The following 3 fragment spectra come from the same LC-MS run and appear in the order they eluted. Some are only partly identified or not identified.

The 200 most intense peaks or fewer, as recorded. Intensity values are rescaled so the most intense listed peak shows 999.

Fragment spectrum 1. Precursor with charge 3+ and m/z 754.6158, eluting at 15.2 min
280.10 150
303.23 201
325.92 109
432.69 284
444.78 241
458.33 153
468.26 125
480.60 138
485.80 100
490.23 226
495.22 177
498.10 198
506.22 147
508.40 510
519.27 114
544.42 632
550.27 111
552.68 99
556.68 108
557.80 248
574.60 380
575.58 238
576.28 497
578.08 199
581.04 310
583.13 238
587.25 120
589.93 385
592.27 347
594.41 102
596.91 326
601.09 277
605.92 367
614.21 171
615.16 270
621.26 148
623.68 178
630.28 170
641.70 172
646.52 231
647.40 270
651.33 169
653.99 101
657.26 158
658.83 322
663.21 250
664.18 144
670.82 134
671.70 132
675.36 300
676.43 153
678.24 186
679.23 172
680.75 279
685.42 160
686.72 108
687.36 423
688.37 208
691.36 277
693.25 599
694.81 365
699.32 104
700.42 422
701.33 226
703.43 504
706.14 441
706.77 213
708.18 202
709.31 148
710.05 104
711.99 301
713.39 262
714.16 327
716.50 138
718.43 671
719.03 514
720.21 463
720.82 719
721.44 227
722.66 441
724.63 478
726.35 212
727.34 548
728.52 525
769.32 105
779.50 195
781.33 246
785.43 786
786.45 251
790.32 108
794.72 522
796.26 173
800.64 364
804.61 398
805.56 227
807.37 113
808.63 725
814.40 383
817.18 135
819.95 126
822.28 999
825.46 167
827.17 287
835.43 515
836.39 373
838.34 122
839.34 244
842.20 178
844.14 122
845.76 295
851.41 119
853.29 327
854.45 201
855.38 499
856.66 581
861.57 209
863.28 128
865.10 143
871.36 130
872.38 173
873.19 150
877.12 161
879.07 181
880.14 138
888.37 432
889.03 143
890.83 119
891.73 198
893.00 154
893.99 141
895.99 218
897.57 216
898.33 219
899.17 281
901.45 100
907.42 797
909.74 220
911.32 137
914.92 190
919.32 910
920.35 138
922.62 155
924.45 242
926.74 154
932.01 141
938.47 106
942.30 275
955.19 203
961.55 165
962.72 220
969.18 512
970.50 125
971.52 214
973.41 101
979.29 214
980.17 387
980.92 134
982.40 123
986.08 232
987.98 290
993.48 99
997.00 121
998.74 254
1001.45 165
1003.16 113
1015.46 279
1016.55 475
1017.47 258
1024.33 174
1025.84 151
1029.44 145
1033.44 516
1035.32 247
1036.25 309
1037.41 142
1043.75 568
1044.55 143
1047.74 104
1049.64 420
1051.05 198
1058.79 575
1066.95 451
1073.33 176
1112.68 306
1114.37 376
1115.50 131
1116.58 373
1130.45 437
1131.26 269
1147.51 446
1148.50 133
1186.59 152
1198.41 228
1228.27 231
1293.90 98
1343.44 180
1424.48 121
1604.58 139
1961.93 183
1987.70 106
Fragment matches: 822.28: y6, 907.42: y15^2+, 785.43: b13^2+, 720.82: b12^2+, 693.25: y5, 727.34: b5, 508.40: b8^2+, 855.38: b7, 980.17: b16^2+, 574.60: y9^2+, 1114.37: b9, 592.27: y4, 1015.46: b8, 663.21: b11^2+, 557.80: b9^2+, 303.23: y2, 1115.50: b9 M+1, 838.34: b7-NH3
Ranking:
1) KC[Carbamidomethyl]C[Carbamidomethyl]YDGAC[Carbamidomethyl]VNN[Ammonia-loss]DETC[Carbamidomethyl]EQR - 0.55
2) KC[Carbamidomethyl]C[Carbamidomethyl]YDGAC[Carbamidomethyl]VN[Ammonia-loss]NDETC[Carbamidomethyl]EQR - 0.20
3) something else - 0.25
The peaks do not settle the modification site.
Precursor neutral mass: 2260.826 Da

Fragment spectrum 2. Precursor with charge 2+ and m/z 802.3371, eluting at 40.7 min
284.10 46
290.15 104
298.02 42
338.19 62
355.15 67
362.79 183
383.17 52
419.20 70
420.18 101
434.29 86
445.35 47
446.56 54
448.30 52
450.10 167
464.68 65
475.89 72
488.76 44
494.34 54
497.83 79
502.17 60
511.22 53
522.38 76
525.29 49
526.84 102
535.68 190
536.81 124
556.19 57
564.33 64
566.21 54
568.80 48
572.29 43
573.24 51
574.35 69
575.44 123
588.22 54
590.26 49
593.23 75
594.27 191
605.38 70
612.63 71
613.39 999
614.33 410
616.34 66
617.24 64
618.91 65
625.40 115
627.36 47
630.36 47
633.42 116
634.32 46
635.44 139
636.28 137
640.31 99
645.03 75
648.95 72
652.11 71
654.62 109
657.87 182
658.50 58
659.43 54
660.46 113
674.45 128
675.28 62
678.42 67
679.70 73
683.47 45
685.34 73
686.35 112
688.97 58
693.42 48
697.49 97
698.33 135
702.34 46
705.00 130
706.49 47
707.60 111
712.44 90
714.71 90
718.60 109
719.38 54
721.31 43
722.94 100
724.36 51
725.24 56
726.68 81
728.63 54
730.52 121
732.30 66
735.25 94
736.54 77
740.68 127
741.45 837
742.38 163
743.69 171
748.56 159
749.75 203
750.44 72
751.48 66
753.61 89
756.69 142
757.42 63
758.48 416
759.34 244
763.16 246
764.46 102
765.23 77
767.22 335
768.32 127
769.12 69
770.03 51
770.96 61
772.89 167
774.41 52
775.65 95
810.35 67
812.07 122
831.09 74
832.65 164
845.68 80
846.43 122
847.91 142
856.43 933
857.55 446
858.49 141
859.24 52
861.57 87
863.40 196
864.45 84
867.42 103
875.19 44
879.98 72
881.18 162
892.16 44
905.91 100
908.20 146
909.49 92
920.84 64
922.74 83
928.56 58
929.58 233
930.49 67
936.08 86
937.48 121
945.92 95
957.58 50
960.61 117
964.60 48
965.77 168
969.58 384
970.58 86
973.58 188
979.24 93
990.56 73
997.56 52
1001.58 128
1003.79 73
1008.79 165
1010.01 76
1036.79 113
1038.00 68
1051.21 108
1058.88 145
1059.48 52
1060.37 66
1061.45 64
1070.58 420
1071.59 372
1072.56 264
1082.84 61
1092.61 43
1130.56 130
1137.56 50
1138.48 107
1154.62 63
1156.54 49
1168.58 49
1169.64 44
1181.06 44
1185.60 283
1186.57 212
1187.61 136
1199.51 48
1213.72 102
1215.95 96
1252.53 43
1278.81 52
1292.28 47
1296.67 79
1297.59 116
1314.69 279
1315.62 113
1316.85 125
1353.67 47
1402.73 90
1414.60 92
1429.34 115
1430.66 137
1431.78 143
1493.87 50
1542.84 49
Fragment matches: 613.39: y4, 856.43: y6, 741.45: y5, 857.55: y6 M+1, 1070.58: y8, 614.33: y4 M+1, 969.58: y7, 767.22: y11^2+, 1185.60: y9, 1314.69: y10, 1186.57: y9 M+1, 863.40: b7, 973.58: b8-H2O, 657.87: y10^2+ or b10^2+, 742.38: y5 M+1, 635.44: b5, 1315.62: y10 M+1, 290.15: y2 or b2, 970.58: y7 M+1, 864.45: b7 M+1, 419.20: b3, 1154.62: b9, 1137.56: b9-NH3, 1168.58: y9-NH3, 1169.64: y9-NH3 M+1
Ranking:
1) AW[Dioxidation]EDTLDKYC[Carbamidomethyl]DR - 0.90
Molecular formula: C67H98N18O26S
Theoretical neutral mass: 1602.6620 Da
Bonds covered: 9 of 11
Precursor neutral mass: 1602.660 Da

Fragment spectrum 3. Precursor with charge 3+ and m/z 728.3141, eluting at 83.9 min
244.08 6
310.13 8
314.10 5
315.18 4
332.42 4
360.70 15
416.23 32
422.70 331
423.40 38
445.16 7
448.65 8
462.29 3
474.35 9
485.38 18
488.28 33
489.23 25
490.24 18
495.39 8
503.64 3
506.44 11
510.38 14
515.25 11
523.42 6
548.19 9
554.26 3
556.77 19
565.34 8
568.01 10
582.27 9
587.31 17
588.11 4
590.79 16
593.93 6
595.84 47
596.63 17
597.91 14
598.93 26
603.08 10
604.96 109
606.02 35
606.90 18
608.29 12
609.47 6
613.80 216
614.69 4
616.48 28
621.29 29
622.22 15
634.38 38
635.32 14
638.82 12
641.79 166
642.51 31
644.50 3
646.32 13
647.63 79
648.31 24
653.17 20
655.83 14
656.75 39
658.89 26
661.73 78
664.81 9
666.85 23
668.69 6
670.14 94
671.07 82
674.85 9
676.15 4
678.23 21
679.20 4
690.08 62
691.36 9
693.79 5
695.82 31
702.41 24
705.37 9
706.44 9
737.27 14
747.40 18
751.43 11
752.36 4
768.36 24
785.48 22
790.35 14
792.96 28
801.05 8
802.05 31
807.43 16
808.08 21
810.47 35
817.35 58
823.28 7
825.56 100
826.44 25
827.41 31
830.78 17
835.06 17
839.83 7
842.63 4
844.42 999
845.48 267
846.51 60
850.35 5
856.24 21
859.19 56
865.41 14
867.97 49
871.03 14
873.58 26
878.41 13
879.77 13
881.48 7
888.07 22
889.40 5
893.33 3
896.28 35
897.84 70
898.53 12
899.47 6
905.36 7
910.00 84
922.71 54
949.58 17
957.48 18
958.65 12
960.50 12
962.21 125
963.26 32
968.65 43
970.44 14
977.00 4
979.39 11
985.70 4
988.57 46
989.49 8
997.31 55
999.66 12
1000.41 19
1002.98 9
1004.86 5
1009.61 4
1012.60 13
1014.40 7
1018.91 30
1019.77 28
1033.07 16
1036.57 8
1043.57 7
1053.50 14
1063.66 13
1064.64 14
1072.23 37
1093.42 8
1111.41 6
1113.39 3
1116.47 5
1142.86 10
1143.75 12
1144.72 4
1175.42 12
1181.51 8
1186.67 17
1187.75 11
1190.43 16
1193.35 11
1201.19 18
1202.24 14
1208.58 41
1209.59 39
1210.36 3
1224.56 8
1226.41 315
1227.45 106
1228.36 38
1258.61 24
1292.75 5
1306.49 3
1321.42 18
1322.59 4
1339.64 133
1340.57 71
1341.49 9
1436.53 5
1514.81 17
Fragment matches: 844.42: y7, 422.70: y7^2+, 1226.41: b10, 845.48: y7 M+1, 613.80: b10^2+, 1339.64: b11, 604.96: b10-H2O^2+, 1227.45: b10 M+1, 670.14: b11^2+, 1340.57: b11 M+1, 997.31: b8, 634.38: y5, 896.28: b7, 827.41: y7-NH3, 621.29: b5, 678.23: b6, 622.22: b5 M+1, 635.32: y5 M+1, 679.20: b6 M+1
Ranking:
1) EC[Carbamidomethyl]DTDGW[Dioxidation]TNDIPIC[Carbamidomethyl]EVVK - 0.80
2) something else - 0.20
Precursor neutral mass: 2181.920 Da

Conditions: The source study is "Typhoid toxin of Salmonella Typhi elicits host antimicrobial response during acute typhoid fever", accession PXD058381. Derived from Homo sapiens. Experimental condition: material: blood plasma, immunodepleted of 14 abundant proteins. enzyme=trypsin. Tandem mass spectra were obtained on LTQ Orbitrap Elite by means of CID fragmentation. Expect fragment mass errors of up to 0.5 m/z.